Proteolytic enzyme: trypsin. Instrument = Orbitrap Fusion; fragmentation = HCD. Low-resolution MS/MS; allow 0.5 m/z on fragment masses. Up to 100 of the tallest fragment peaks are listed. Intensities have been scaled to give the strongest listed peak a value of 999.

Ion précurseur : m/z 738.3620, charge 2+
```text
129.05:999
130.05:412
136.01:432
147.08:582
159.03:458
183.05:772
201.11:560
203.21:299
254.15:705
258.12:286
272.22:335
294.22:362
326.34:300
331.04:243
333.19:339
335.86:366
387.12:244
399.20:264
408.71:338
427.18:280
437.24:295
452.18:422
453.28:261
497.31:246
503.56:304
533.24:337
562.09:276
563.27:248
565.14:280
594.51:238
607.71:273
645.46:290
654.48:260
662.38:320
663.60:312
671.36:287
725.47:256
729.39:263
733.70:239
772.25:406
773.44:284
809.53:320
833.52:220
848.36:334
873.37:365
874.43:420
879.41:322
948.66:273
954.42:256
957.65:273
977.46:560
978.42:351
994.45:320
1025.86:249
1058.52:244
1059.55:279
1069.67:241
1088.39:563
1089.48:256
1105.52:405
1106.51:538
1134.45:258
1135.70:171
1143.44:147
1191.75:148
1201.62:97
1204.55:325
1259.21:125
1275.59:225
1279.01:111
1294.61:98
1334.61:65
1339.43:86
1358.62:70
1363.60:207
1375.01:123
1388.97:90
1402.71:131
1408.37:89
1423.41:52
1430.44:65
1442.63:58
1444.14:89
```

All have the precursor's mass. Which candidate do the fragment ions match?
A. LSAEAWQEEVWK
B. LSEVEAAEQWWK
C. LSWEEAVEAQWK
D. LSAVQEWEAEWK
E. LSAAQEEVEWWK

Option D: LSAVQEWEAEWK.

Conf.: near certain
Annotation: 147.08 -> y1 +K; 333.19 -> y2 +W; 533.24 -> y4 +AE; 662.38 -> y5 +E; 848.36 -> y6 +W; 977.46 -> y7 +E; 1105.52 -> y8 +Q; 1204.55 -> y9 +V; 1275.59 -> y10 +A; 201.11 -> b2 +LS; 272.22 -> b3 +A; 1143.44 -> b10; 129.05 -> y1-H2O; 183.05 -> b2-H2O; 254.15 -> b3-H2O; 729.39 -> p-H2O++; 159.03 -> immonium W; 978.42 -> y7 M+1